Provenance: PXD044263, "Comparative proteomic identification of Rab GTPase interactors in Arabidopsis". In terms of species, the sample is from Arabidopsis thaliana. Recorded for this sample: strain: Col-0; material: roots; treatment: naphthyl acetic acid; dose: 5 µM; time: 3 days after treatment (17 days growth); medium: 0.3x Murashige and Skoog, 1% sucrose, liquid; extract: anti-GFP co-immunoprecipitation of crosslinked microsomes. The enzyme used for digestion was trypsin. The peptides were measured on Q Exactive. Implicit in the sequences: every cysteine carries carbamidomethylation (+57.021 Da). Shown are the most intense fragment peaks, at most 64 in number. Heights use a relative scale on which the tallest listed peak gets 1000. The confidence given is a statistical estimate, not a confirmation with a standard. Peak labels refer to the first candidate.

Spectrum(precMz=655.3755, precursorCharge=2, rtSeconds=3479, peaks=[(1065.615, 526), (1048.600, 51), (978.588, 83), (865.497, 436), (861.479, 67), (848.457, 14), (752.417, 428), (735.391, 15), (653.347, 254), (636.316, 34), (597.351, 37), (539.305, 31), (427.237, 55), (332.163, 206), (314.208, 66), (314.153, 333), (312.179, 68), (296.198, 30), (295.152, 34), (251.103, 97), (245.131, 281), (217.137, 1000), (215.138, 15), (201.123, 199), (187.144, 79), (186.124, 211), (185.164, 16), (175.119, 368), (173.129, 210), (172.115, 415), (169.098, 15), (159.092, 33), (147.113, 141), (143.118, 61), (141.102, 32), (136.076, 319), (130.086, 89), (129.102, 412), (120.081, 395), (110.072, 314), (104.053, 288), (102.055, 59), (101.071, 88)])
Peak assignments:
y1 175.119
y2 312.179
y4 539.305
y5 653.347
y6 752.417
y7 865.497
y8 978.588
y9 1065.615
b2 245.131
b3 332.163
y2-NH3 295.152
y5-NH3 636.316
y6-NH3 735.391
y9-NH3 1048.600
b3-H2O 314.153
b4-H2O 427.237
a2 217.137
internal-IS-CO 173.129
internal-IS 201.123
internal-ISI-H2O 296.198
internal-ISI 314.208
Imm-M 104.053
Imm-H 110.072
Peptide call: MISILVNNLHR 99%
Mods: none; Error: +2.2 ppm; Intensity explained: 67%; Backbone bonds with an ion: 8 of 10; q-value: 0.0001; Order not fixed by the main ion series: M1-I2, N8-L9